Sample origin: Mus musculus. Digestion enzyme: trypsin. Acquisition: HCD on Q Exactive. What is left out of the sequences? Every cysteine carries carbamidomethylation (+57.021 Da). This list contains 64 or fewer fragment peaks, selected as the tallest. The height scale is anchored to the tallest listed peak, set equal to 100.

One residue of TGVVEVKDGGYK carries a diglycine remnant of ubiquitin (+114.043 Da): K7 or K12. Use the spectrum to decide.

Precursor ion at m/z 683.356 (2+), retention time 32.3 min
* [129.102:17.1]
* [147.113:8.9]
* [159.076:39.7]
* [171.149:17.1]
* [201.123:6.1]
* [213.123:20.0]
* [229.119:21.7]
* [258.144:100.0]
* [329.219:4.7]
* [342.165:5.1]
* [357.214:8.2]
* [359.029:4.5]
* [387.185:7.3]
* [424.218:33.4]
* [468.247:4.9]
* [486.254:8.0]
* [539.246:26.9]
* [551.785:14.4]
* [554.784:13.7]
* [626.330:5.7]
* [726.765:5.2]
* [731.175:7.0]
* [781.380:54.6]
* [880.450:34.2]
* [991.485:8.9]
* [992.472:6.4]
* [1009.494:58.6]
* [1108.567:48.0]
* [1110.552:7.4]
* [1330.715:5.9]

y1 at 147.113 and y5 at 539.246 can be matched with the modification on K7, but not with it on K12. The modified residue is K7: TGVVEVK(gg)DGGYK.

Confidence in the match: 99%
Labelled peaks: 147.11 = y1; 424.22 = y4; 539.25 = y5; 781.38 = y6; 880.45 = y7; 1009.49 = y8; 1108.57 = y9; 554.78 = y9^2; 159.08 = b2; 258.14 = b3; 357.21 = b4; 486.25 = b5; 129.10 = y1-18; 991.49 = y8-18; 992.47 = y8-17; 468.25 = b5-18; 329.22 = a4; 201.12 = int. VE-28; 229.12 = int. VE